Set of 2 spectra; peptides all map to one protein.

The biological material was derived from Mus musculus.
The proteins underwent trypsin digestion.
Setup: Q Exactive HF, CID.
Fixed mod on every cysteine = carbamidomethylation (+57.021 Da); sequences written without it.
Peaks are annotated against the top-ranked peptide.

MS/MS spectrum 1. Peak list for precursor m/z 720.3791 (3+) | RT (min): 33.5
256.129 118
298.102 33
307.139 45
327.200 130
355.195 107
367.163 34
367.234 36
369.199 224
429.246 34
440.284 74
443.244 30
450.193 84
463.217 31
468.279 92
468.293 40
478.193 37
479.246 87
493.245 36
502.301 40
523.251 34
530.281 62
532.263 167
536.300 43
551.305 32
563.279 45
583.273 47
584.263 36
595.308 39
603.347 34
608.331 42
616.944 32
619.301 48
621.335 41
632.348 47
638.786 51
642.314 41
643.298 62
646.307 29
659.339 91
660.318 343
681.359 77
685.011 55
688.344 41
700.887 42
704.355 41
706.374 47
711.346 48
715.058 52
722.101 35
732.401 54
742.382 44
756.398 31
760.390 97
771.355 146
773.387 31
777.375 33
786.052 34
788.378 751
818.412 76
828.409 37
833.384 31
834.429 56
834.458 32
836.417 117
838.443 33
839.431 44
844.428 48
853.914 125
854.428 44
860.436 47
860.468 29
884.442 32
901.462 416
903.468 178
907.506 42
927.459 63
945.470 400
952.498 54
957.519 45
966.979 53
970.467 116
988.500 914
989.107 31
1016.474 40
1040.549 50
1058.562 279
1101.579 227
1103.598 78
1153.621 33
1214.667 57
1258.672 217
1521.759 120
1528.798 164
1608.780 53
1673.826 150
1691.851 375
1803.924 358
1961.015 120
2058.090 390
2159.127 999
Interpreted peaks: 256.129 b3, 327.200 a4, 355.195 b4, 367.234 int. PGVI, 369.199 y3, 440.284 a5, 463.217 int. IYEG, 468.279 b5, 478.193 int. YEGQ, 532.263 y4, 643.298 y5-NH3, 659.339 int. PGVIYE, 660.318 y5, 742.382 b7-H2O, 760.390 b7, 771.355 y6-NH3, 788.378 y6, 884.442 y7-NH3, 901.462 y7, 927.459 b9-H2O, 945.470 b9, 952.498 y16++, 988.500 y8, 1040.549 b10-H2O, 1058.562 b10, 1101.579 y9, 1153.621 b11-H2O, 1214.667 y10, 1258.672 b12, 1528.798 y13, 1673.826 y14-H2O, 1691.851 y14, 1961.015 y17, 2058.090 y18, 2159.127 precursor
Proposed peptide: TPGVIYEGQLISIQQYGHR
Reliability: secure
Could also be: none found

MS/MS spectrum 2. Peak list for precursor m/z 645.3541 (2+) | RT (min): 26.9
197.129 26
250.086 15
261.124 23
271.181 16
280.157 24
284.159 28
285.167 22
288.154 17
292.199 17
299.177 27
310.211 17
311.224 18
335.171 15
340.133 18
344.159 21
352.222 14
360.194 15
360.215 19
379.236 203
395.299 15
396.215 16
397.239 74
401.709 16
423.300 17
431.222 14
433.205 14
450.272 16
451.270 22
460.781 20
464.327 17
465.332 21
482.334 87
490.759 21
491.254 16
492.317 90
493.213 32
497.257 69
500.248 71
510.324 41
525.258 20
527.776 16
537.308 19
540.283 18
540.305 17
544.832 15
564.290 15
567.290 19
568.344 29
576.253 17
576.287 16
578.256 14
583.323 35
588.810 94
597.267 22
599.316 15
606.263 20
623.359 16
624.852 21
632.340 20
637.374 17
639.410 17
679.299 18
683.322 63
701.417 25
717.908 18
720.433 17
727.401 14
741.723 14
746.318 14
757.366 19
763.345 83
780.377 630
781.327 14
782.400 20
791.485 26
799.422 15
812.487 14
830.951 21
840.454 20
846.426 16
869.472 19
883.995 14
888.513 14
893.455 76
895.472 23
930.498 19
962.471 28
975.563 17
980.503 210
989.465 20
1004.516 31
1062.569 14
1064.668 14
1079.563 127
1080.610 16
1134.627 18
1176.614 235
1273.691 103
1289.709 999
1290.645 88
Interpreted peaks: 197.129 int. PV, 284.159 int. PVS, 285.167 y2-H2O, 292.199 b3-H2O, 310.211 b3, 360.194 y3, 379.236 b4-H2O, 397.239 b4, 482.334 a5, 492.317 b5-H2O, 497.257 y4, 510.324 b5, 540.283 y10++, 588.810 y11++, 606.263 int. PGEHGQ, 683.322 y6, 763.345 y7-NH3, 780.377 y7, 893.455 y8, 930.498 b9, 962.471 y9-H2O, 980.503 y9, 1079.563 y10, 1176.614 y11
Proposed peptide: LPVSLPGEHGQR
Reliability: secure
Could also be: none found

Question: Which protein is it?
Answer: Fibronectin (Fn1, P11276).